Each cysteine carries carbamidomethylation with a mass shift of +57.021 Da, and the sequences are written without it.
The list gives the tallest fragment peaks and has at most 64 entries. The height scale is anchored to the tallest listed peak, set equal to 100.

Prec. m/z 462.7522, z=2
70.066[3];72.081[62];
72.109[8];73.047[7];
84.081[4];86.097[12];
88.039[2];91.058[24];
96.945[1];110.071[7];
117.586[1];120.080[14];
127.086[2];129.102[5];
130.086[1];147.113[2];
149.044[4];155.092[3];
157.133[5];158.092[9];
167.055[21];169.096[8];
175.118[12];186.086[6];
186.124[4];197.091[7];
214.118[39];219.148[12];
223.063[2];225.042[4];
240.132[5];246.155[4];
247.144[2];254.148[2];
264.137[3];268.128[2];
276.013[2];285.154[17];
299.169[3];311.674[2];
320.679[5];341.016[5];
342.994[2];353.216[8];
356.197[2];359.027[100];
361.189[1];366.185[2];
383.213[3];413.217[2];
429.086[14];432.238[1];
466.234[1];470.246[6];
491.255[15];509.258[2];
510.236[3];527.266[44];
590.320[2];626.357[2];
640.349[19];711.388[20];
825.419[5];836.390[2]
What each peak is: y1 +R 175.12, y2 +A 246.16, y3 +H 383.21, y4 +S 470.25, y5 +G 527.27, y5^2+ 264.14, y6 +L 640.35, y6^2+ 320.68, y7 +A 711.39, y7^2+ 356.20, y8^2+ +N 413.22, b2 +VN 214.12, b3 +A 285.15, y1-NH3 158.09, y3-NH3 366.19, y5-H2O 509.26, y5-NH3 510.24, y6-H2O^2+ 311.67, b2-NH3 197.09, b3-NH3 268.13, a2 186.12, int(NA) 186.09, int(NAL) 299.17, V immonium 72.08, L/I immonium 86.10, H immonium 110.07
Leading candidate: VNALGSHAR 0.99
Modified residues: none; Share of listed intensity explained: 50%; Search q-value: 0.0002; Protein: UDP-N-acetylmuramate--L-alanine ligase (murC, A0A0K2G878); Location: 178-186; Protein's organism: Nitrospira moscoviensis; Precursor neutral mass: 923.490 Da; Order taken from the database: none

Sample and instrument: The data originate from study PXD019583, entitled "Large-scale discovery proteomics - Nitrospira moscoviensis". The sample was sourced from Nitrospira moscoviensis. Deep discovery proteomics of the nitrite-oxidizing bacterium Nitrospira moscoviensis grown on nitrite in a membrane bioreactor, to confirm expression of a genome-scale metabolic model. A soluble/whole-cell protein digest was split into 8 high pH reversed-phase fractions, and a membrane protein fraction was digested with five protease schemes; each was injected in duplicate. Sample details: run type: fraction series; strain: M-1; genome: NZ_CP011801.1; material: cells; medium: NOB mineral salts medium with nitrite; setting: membrane bioreactor, steady state; extract: soluble protein fraction, high pH reversed-phase fractionated; fraction: high pH fraction 3. Peptides were produced with trypsin as the protease. The measurements were made on Q Exactive.